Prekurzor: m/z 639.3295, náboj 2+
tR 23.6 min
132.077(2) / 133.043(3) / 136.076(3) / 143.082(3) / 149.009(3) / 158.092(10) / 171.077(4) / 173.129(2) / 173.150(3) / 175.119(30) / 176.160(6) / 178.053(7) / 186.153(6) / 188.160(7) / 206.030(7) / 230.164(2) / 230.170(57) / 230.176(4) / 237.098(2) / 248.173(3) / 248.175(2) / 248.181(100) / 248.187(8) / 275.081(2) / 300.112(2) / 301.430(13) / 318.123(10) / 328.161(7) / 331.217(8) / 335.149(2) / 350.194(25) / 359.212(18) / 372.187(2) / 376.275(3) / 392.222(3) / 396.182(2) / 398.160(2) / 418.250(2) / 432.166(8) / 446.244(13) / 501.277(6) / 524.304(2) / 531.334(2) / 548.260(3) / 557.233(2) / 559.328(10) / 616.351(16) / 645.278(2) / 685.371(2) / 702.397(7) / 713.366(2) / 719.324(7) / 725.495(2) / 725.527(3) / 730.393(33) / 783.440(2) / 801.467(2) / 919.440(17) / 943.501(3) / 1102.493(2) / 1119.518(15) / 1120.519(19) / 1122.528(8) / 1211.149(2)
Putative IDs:
  [TMT6plex]-ESLGNVNC[Carbamidomethyl]R 99%
Calculated mass: 1276.6397 Da | Error: +3.7 ppm | Explained intensity: 48% | Bond coverage: 7 of 8 | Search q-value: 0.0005 | Organism: Mus musculus | Precursor neutral mass: 1276.644 Da | Order not fixed by the main ion series: V6-N7
Fragment ions:
mz,ion
133.04,immonium C(cam)
158.09,y1-NH3
175.12,y1
230.17,intact tag
318.12,y2-NH3
328.16,internal NVN
331.22,a1
335.15,y2
359.21,b1
372.19,internal SLGN
418.25,a2
432.17,y3-NH3
446.24,b2
531.33,a3
548.26,y4
559.33,b3
616.35,b4
645.28,y5-NH3
702.40,a5
713.37,b5-NH3
719.32,y6
730.39,b5
919.44,y8
943.50,b7

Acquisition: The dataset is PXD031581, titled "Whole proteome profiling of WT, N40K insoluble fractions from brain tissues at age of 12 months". The sample material stems from Mus musculus. The peptides come from proteins digested with trypsin. How were the spectra acquired? On Q Exactive HF, using HCD.